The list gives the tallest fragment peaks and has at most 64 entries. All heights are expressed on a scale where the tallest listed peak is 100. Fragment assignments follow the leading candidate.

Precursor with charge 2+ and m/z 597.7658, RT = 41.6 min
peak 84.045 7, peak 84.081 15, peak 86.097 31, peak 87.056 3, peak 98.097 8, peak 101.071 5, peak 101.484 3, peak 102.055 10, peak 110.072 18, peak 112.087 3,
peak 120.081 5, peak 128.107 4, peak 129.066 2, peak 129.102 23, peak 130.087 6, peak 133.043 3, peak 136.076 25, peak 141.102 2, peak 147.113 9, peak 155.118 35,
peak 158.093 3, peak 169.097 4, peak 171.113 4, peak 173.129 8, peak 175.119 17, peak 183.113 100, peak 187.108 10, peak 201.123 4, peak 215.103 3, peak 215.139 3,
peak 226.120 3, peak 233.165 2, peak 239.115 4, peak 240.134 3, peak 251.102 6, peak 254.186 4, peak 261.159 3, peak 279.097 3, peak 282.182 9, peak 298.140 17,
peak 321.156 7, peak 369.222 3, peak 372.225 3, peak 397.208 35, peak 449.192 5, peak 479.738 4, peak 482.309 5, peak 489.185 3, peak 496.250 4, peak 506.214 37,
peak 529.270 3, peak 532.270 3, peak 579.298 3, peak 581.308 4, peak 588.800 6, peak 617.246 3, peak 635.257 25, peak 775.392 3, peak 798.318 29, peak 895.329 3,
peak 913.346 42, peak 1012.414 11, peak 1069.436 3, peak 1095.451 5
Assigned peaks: 84.05 (Imm-E-H2O), 98.10 (a1), 102.06 (Imm-E), 112.09 (Imm-R-NH3), 133.04 (Imm-C(cam)), 136.08 (Imm-Y), 155.12 (a2), 158.09 (y1-NH3), 175.12 (y1), 183.11 (b2), 187.11 (int. VD-CO), 215.10 (int. VD), 251.10 (int. DY-CO), 254.19 (a3), 279.10 (int. DY), 282.18 (b3), 397.21 (b4), 449.19 (y4), 489.19 (y5-NH3), 506.21 (y5), 617.25 (y6-H2O), 635.26 (y6), 798.32 (y7), 895.33 (y8-H2O), 913.35 (y8), 1012.41 (y9), 1069.44 (y10)
Candidate sequences:
- [+26.0157]-VGVDYEGGGC[+57.0215]R 85%
Mods: an acetaldehyde adduct on the N-terminus and carbamidomethylation on C10
Calculated monoisotopic mass: 1193.5135 Da
Precursor error: +2.9 ppm
Backbone bonds with an ion: 8 of 10
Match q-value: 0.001
Protein: Procollagen-lysine,2-oxoglutarate 5-dioxygenase 1 (PLOD1, Q02809)
Protein's organism: Homo sapiens
Observed mass: 1193.517 Da
Residues whose order the peaks leave open: G8-C10

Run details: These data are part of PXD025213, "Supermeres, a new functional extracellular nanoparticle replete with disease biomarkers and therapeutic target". The biological source of the sample is Homo sapiens. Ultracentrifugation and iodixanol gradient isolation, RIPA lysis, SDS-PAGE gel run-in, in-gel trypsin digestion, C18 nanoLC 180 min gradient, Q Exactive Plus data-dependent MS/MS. Cleaved with trypsin. Mass spectrometer: Q Exactive Plus. Fragmentation method: HCD.